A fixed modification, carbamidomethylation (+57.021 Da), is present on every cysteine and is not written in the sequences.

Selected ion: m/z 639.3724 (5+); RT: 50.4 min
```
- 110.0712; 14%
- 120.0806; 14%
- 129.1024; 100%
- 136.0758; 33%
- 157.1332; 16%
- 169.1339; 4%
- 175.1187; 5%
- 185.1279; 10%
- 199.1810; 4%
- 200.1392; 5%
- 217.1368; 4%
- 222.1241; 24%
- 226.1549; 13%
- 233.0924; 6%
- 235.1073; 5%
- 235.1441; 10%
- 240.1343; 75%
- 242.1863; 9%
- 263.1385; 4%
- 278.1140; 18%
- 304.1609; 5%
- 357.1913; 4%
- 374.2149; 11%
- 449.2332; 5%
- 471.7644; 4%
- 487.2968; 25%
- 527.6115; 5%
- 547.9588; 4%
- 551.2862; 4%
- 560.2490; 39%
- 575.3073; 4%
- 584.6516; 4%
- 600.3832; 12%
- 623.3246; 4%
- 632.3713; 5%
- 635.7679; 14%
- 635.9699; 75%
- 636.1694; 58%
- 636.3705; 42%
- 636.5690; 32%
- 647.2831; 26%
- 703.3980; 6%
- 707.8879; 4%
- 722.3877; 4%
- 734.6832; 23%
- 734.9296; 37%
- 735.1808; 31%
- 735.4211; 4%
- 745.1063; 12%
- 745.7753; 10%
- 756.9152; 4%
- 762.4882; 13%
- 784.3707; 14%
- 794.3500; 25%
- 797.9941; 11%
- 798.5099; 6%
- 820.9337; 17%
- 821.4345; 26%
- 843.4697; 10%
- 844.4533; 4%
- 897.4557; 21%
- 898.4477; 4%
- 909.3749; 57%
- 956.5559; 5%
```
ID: EKPKMFAKGTEITHAVVIKKLNEILQAR
How sure: 0.90
Modifications: none | Molecular formula: C144H246N40O39S | Intensity explained: 41% | Backbone bonds with an ion: 9 of 27 | Observed mass: 3191.826 Da
Fragment annotation: 110.0712 is immonium H | 120.0806 is immonium F | 175.1187 is y1+ | 240.1343 is b2-H2O+ | 357.1913 is y3-NH3+ | 374.2149 is y3+ | 471.7644 is b8-H2O++ | 487.2968 is y4+ | 551.2862 is b10-NH3++ | 600.3832 is y5+ | 635.7679 is prec-H2O^5 | 635.9699 is prec-NH3^5 | 636.1694 is prec-NH3^5 iso1 | 636.3705 is prec-NH3^5 iso2 | 636.5690 is prec-NH3^5 iso3 | 703.3980 is PKMFAK internal | 722.3877 is b13-H2O++ | 745.1063 is y20+++ | 762.4882 is y13++ | 797.9941 is y14++ | 843.4697 is y7+ | 956.5559 is y8+

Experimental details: The origin of the sample is Homo sapiens. Protein digestion was performed with trypsin. Fragmentation type: HCD.